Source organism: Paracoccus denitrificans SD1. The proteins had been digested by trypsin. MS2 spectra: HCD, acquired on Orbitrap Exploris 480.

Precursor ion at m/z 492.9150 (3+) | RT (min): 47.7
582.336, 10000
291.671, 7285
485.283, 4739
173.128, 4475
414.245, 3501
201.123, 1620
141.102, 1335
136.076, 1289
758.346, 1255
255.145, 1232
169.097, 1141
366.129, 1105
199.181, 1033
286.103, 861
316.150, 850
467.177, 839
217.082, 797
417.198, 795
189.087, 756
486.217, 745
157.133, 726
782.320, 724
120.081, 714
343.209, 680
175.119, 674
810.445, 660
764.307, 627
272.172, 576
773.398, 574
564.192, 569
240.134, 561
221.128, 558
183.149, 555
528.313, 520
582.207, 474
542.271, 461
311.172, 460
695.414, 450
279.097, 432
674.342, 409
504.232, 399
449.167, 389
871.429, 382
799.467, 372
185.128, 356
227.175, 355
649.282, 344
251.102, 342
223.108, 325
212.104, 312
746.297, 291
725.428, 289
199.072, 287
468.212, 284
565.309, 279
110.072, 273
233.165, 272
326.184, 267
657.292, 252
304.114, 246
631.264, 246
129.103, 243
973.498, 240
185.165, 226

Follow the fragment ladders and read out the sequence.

At charge 3+, a precursor m/z of 492.9150 gives a neutral mass of 1475.723 Da.

The y ladder begins at 19.018 (water plus a proton) and is read from the C-terminus:
y1 175.119: +156.101 = R
y2 272.172: +97.053 = P
y3 343.209: +71.037 = A
y4 414.245: +71.036 = A
y5 485.283: +71.038 = A
y6 582.336: +97.053 = P
y7 695.414: +113.078 = L/I
y8 810.445: +115.031 = D
From the last y ion up to MH+: 666.29 = unidentified residues

b series from the N-terminal end, starting value H+ (1.007):
b2 201.123: +200.116 = a gap that may be L/I + S, or T + V (this step gives no order)
b3 316.150: +115.027 = D
b4 417.198: +101.048 = T
b5 504.232: +87.034 = S
b7 782.320: +278.088 = a gap that may be D + Y, or M + M(+15.99) (this step gives no order)

The complement of y 810.445 lies 163.06 from b 504.232: Y

What the steps support is [200.116 Da]DTSYDLPAAAPR; they leave the rest open. I and L are not distinguished.

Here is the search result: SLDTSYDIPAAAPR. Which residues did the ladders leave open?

- SL: calculated 200.116, observed 200.116
The peptide's calculated mass is 1475.726 Da.

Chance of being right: 99%
Fragment ions:
136.076 → imm Y
141.102 → internal PA-CO
169.097 → internal PA
173.128 → a2
175.119 → y1
189.087 → internal TS
199.072 → internal DT-H2O
201.123 → b2
217.082 → internal DT
223.108 → internal SY-CO
240.134 → internal PAA
251.102 → internal SY
255.145 → y2-NH3
272.172 → y2
279.097 → internal YD
286.103 → internal DTS-H2O
291.671 → y6++
304.114 → internal DTS
311.172 → internal PAAA
316.150 → b3
326.184 → y3-NH3
343.209 → y3
366.129 → internal SYD
414.245 → y4
417.198 → b4
467.177 → internal DTSY
485.283 → y5
486.217 → b5-H2O
504.232 → b5
565.309 → y6-NH3
582.336 → y6
649.282 → b6-H2O
695.414 → y7
764.307 → b7-H2O
782.320 → b7
810.445 → y8